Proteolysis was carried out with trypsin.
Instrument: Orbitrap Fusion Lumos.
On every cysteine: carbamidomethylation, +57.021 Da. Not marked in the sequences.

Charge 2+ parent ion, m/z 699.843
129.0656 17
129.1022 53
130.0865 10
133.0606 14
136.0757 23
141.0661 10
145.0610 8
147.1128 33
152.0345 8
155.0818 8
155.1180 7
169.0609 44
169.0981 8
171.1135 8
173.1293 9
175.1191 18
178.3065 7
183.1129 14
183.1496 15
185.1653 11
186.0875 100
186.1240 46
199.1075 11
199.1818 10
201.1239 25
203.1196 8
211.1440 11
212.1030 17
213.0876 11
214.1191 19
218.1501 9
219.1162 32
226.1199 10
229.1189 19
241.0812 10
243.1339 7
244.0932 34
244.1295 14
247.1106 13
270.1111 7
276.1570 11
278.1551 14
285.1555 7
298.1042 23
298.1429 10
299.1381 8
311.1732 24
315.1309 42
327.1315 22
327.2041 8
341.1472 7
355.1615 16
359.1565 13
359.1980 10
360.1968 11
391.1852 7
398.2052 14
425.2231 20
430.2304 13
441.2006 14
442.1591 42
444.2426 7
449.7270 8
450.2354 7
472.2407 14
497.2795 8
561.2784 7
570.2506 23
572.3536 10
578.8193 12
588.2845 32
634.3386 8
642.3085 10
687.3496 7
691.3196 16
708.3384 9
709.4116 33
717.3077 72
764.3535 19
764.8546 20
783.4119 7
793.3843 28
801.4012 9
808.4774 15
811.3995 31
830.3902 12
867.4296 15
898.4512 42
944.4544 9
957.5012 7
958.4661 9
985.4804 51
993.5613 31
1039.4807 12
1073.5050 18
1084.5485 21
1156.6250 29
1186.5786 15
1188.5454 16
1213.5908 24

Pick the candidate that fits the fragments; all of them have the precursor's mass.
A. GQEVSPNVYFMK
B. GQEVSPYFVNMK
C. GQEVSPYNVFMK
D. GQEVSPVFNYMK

Chosen: A (GQEVSPNVYFMK). Tally of matched b and y ions: 14 for A, 10 for B, 11 for C and 11 for D.

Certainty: near certain, 99%
Assignments: b2 = 186.0875, y1-H2O = 129.1022, y8 = 985.4804, b2-NH3 = 169.0609, b3 = 315.1309, y7 = 898.4512, y1 = 147.1128, y4 = 588.2845, b8 = 811.3995, b8-H2O = 793.3843, y10 = 1213.5908, internal PNV = 311.1732, b3-NH3 = 298.1042, immonium Y = 136.0757, y9 = 1084.5485, y3 = 425.2231, precursor-NH3²⁺ = 691.3196, y2 = 278.1551, internal VSPN = 398.2052, y1-NH3 = 130.0865, y6 = 801.4012, y7²⁺ = 449.7270, y5 = 687.3496